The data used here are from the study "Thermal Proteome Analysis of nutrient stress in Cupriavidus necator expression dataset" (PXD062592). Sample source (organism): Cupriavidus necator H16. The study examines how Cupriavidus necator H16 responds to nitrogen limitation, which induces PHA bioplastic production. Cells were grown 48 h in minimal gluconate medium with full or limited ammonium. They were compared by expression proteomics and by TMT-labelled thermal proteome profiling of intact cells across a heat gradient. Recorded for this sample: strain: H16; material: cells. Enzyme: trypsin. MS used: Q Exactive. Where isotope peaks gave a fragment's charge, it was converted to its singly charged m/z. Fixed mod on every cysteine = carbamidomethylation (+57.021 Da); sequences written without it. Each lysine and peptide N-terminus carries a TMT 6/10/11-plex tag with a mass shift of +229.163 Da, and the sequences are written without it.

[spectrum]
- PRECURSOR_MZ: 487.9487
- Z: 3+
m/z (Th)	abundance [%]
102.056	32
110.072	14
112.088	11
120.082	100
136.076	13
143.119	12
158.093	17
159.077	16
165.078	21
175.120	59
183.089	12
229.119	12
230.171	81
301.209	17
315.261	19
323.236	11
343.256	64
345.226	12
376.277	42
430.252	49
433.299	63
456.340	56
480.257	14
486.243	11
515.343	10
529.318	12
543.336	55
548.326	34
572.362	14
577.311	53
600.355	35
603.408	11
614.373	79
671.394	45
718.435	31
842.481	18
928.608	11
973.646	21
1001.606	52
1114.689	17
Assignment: AEGIAITPAAYR (85%); else AEIGAITPAAYR (5%)
The peaks leave doubt about the order of one residue pair.
Molecular formula: C63[13C]4H109N16[15N]O19
Calculated mass: 1460.8190 Da
From protein: Probable extra-cytoplasmic solute receptor (H16_A1883, Q0KAI7)
Protein positions: 166-177
Neutral mass: 1460.824 Da
Peak identities (top candidate):
immonium E 102.056
immonium R-NH3 112.088
immonium Y 136.076
y1-NH3 158.093
y1 175.120
cleaved tag 230.171
b1 301.209
b2 430.252
y4 480.257
a4 572.362
y5 577.311
b4 600.355
b5 671.394
Further peaks fit a co-eluting peptide: AELALDADGK (3+), giving y1 376.277, y2 433.299, b3 543.336, y3 548.326, b4 614.373, b6 842.481